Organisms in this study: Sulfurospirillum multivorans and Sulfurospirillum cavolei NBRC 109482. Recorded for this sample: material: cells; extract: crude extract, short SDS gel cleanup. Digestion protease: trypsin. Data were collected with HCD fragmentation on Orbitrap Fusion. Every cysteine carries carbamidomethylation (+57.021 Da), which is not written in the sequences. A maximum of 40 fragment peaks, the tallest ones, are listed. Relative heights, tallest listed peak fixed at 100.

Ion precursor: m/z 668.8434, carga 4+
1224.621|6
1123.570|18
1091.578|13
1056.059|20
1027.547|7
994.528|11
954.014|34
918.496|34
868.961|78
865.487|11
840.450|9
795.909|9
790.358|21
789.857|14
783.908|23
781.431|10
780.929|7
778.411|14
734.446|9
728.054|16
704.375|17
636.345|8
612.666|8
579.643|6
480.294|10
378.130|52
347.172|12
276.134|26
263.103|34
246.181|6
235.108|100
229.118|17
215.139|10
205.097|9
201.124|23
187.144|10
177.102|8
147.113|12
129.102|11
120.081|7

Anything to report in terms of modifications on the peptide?
None.

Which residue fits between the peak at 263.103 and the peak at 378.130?
The gap amounts to 115.027; the matching residue is aspartate (D) at residue mass 115.027.

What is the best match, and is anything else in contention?
DFDLAGFAVGIAEKDEMNRLPHVK
Reliability: 99%

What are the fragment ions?
  147.113 y1
  246.181 y2
  480.294 y4
  783.908 y13^2
  840.450 y14^2
  868.961 y15^2
  579.643 y15^3
  918.496 y16^2
  612.666 y16^3
  954.014 y17^2
  636.345 y17^3
  1027.547 y18^2
  1056.059 y19^2
  704.375 y19^3
  1091.578 y20^2
  728.054 y20^3
  263.103 b2
  378.130 b3
  129.102 y1-H2O
  235.108 a2
  177.102 internal-GF-CO
  201.124 internal-DL-CO
  205.097 internal-GF
  229.118 internal-DL
  276.134 internal-AGF
  347.172 internal-AGFA
  120.081 immonium F